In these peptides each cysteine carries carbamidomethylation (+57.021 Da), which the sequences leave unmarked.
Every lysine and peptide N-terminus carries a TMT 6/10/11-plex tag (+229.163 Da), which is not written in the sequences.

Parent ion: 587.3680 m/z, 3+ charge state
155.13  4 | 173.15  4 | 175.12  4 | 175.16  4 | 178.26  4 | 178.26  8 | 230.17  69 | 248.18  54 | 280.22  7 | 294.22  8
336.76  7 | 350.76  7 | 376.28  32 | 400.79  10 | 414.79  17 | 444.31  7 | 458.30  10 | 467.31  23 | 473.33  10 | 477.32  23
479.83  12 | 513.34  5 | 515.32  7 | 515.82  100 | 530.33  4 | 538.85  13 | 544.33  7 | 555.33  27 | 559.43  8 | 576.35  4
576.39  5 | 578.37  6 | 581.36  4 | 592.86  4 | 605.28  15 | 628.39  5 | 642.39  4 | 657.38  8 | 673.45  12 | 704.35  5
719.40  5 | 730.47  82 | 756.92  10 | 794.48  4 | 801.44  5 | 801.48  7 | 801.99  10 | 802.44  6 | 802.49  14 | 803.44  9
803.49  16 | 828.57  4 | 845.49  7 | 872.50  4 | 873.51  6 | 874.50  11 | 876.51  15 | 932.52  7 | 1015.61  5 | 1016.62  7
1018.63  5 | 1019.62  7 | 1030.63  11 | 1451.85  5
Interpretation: KLQSN[+0.9840]GPVTK (confident)
Precursor mass error: +0.5 ppm | Backbone bonds with an ion: 9 of 9 | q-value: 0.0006 | Observed mass: 1759.082 Da
Fragment matches:
230.17,cleaved tag
294.22,b1 2+
350.76,b2 2+
376.28,y1
414.79,b3 2+
458.30,b4 2+
477.32,y2
515.82,b5 2+
544.33,b6 2+
559.43,a1
576.39,y3
581.36,precursor-H2O 3+
592.86,b7 2+
642.39,b8 2+
673.45,y4
730.47,y5
828.57,b3
845.49,y6
932.52,y7
1030.63,b5

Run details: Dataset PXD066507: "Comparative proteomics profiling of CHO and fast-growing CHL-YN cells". The origin of the sample is Cricetulus griseus. Experimental condition: tmt channels: CHO-K1-IgG cells, CHL-YN-IgG cells, lung tissue (triplicates); fraction: 12. Protein digestion was performed with trypsin. The spectra come from Orbitrap Fusion Lumos, and fragmentation was by HCD.